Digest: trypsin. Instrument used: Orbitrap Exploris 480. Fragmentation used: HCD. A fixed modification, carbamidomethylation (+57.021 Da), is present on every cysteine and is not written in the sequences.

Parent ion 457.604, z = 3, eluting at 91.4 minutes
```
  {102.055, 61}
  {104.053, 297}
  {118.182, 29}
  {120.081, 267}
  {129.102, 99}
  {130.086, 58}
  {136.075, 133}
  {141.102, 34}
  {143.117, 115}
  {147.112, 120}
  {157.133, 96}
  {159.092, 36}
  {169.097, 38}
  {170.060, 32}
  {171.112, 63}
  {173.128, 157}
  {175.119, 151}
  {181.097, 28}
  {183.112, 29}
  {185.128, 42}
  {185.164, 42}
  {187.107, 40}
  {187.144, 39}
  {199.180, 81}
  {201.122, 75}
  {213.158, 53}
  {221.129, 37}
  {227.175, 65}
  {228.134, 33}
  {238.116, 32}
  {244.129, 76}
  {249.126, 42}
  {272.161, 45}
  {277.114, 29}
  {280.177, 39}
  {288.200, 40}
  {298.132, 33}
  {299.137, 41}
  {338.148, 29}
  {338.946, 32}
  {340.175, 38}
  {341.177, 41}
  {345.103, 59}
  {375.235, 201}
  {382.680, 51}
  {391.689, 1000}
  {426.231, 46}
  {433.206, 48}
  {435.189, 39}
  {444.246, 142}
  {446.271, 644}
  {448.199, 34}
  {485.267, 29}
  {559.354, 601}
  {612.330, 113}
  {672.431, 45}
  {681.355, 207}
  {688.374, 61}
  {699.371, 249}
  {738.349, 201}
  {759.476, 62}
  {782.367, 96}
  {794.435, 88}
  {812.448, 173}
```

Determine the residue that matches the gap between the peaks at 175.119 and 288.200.
Subtraction gives 113.081, which matches the residue mass of leucine or isoleucine (L/I) (113.084).

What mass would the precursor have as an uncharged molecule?
Taking the proton mass 1.00728 off the m/z and then multiplying by 3 gives 1369.790 Da.

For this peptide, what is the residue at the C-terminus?
Arginine, R.

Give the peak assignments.
y4 at 446.271; y5 at 559.354; b7 at 699.371; b7-H2O at 681.355; y3 at 375.235; b8 at 812.448; int(SL-CO) at 173.128; y1 at 175.119; b4 at 444.246; b6 at 612.330; int(LA-CO) at 157.133; b8-H2O at 794.435; int(IL-CO) at 199.180; b2 at 244.129; int(SL) at 201.122; int(IL) at 227.175; y7 at 759.476; b4-H2O at 426.231; y6 at 672.431; int(ASI) at 272.161; int(LA) at 185.128; b7-H2O^2 at 341.177; y2 at 288.200; y5^2 at 280.177; int(PA) at 169.097; int(PA-CO) at 141.102; int(SL-H2O) at 183.112

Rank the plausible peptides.
- KDSLPASILASIR, near certain

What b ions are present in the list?
b2, b4, b6, b7 and b8.